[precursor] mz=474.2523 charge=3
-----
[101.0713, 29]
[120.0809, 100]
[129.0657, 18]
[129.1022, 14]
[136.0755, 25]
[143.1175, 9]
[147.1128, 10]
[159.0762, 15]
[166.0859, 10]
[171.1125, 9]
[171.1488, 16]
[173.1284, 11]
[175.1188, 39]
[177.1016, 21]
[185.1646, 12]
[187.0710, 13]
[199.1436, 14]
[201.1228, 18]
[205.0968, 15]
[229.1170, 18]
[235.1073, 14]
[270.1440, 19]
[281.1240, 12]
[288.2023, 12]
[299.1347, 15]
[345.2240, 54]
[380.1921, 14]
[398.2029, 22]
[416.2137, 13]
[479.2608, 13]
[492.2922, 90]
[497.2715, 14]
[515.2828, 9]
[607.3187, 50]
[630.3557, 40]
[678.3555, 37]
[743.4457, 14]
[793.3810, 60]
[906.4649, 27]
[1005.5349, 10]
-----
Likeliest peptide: GASTVVLDADFGLR
Assignment confidence: high
Mods: none | Elemental formula: C62H101N17O21 | Error: -0.5 ppm | Explained intensity: 80% | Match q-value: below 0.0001 | Measured neutral mass: 1419.735 Da | Order taken from the database: G1-A2, S3-V5
Peak assignments: y1 +R at 175.1188, y2 +L at 288.2023, y3 +G at 345.2240, y4 +F at 492.2922, y5 +D at 607.3187, y6 +A at 678.3555, y7 +D at 793.3810, y8 +L at 906.4649, y9 +V at 1005.5349, b2 +GA at 129.0657, b5 +STV at 416.2137, b6 +V at 515.2828, b4-H2O at 299.1347, b5-H2O at 398.2029, b6-H2O at 497.2715, a2 at 101.0713, int GL-CO at 143.1175, int AS at 159.0762, int GL at 171.1125, int VV-CO at 171.1488, int TV-CO at 173.1284, int FG-CO at 177.1016, int DA at 187.0710, int VV at 199.1436, int TV at 201.1228, int FG at 205.0968, int LD at 229.1170, Imm-F at 120.0809

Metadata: Sample conditions: organism: Synechococcus; treatment: cyanophage infection. Protease: trypsin. Instrument: Q Exactive, HCD.